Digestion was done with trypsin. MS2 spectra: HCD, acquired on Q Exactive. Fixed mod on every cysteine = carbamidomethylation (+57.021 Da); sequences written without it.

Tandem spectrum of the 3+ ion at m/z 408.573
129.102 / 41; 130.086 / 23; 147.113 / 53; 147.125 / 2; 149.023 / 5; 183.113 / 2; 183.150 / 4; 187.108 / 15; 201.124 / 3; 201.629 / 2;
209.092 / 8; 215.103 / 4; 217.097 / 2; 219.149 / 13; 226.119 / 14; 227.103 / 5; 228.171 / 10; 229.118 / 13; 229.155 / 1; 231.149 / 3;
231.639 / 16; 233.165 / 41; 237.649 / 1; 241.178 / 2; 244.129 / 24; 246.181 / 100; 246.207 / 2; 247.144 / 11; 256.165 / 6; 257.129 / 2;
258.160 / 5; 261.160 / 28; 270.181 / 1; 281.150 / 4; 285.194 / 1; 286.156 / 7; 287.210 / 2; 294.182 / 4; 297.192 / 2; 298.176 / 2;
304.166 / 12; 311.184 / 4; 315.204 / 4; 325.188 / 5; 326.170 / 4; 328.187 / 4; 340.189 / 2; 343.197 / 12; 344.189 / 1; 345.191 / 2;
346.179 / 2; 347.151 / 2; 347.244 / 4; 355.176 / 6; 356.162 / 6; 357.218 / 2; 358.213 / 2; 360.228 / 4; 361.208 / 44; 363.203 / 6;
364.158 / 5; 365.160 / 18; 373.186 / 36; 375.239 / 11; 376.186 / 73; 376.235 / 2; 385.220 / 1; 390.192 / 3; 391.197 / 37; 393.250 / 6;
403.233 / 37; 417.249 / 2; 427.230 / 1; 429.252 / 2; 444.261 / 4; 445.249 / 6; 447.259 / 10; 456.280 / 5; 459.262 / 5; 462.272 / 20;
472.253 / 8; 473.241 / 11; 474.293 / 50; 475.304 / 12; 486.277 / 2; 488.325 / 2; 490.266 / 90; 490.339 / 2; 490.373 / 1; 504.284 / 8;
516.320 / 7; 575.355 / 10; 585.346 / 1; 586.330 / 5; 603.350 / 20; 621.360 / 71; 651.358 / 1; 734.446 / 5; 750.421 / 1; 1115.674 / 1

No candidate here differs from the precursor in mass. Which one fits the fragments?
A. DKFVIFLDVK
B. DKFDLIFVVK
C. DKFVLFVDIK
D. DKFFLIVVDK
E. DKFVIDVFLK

Answer: A, DKFVIFLDVK. Matched b and y ions: 13 for A, 4 for B, 11 for C, 5 for D and 8 for E.

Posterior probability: 99%
Fragment ions:
147.113 → y1
246.181 → y2
361.208 → y3
474.293 → y4
237.649 → y4^2
621.360 → y5
311.184 → y5^2
734.446 → y6
244.129 → b2
391.197 → b3
490.266 → b4
603.350 → b5
750.421 → b6
129.102 → y1-H2O
130.086 → y1-NH3
228.171 → y2-H2O
229.155 → y2-NH3
343.197 → y3-H2O
456.280 → y4-H2O
226.119 → b2-H2O
227.103 → b2-NH3
373.186 → b3-H2O
472.253 → b4-H2O
473.241 → b4-NH3
585.346 → b5-H2O
363.203 → a3
462.272 → a4
575.355 → a5
187.108 → internal-DV-CO
201.124 → internal-LD-CO
215.103 → internal-DV
219.149 → internal-FV-CO
229.118 → internal-LD
233.165 → internal-IF-CO
247.144 → internal-FV
261.160 → internal-IF
328.187 → internal-LDV
360.228 → internal-FVI
375.239 → internal-KFV
376.186 → internal-FLD
488.325 → internal-KFVI